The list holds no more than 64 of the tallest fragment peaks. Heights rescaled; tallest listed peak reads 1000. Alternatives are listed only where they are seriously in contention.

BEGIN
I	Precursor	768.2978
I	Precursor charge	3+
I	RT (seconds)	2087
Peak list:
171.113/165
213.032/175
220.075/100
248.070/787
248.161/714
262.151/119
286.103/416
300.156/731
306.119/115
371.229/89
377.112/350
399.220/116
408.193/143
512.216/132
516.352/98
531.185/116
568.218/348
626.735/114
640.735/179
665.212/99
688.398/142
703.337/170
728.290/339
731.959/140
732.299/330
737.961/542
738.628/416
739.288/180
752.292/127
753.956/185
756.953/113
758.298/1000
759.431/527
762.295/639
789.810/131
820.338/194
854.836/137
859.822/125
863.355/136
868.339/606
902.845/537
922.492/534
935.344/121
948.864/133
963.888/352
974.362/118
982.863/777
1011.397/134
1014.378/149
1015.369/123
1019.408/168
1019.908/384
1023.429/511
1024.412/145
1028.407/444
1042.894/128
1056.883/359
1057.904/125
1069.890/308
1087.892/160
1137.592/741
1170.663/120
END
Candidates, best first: {"SC[Carbamidomethyl]ESNSPFPVHPGTAEC[Carbamidomethyl]C[Carbamidomethyl]TK with a calcium ion in place of two protons (+37.947 Da); the site is not settled": 0.40, "another sequence or form": 0.60}
Peak labels: 248.070 -> b2, 248.161 -> y2, 762.295 -> precursor-H2O+++, 868.339 -> b16++, 1028.407 -> y18++, 1019.908 -> y18-NH3++, 963.888 -> y17++, 377.112 -> b3, 568.218 -> y4, 1069.890 -> b19-H2O++, 739.288 -> y19+++, 640.735 -> y11-NH3++, 1019.408 -> y18-H2O++, 408.193 -> y3, 854.836 -> y15-NH3++, 863.355 -> y15++, 859.822 -> b16-NH3++, 531.185 -> y9++, 220.075 -> a2, 665.212 -> b6

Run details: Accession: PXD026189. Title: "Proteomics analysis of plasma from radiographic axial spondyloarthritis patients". Organism of origin: Homo sapiens. The sample was digested using trypsin. Recorded on Q Exactive HF.